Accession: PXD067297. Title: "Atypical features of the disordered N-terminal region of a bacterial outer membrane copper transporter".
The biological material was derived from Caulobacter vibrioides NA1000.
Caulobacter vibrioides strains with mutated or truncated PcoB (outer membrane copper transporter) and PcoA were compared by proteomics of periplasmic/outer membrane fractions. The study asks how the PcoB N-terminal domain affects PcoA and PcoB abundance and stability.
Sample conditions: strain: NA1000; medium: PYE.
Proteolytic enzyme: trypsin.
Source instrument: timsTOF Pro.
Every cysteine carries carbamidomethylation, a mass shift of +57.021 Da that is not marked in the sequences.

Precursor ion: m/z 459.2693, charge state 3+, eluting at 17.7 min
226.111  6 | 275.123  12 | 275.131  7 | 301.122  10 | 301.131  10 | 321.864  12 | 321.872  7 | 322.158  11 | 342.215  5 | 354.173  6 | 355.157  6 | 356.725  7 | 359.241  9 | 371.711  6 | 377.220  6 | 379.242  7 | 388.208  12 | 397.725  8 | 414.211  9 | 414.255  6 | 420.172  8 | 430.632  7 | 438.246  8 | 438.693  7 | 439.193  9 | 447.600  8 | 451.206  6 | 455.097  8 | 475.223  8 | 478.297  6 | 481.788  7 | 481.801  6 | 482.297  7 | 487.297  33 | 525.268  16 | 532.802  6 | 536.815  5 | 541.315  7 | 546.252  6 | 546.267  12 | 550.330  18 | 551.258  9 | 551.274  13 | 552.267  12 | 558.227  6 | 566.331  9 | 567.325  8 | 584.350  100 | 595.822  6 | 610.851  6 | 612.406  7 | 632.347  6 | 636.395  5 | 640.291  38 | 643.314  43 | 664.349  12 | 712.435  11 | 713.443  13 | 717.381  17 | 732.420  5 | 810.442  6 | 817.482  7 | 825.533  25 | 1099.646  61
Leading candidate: LYHHLKPQLAR [almost certain, 99%]
Molecular formula: C64H102N20O14
Mass error: -1.7 ppm
Intensity explained: 46%
Bond coverage: 7 of 10
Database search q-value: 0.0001
Organism: Caulobacter vibrioides
Observed mass: 1374.786 Da
Order not shown by the fragments: L1-Y2, L9-R11
Assignments: y3 (359.241), y4 (487.297), y5 (584.350), y6 (712.435), y6 2+ (356.725), y7 (825.533), y8 2+ (481.801), y9 (1099.646), y9 2+ (550.330), b3 (414.211), b4 (551.274), b5 (664.349), y3-NH3 (342.215), y5-NH3 (567.325), internal HH (275.123), internal YH (301.131), internal HLK (379.242), internal HHL (388.208)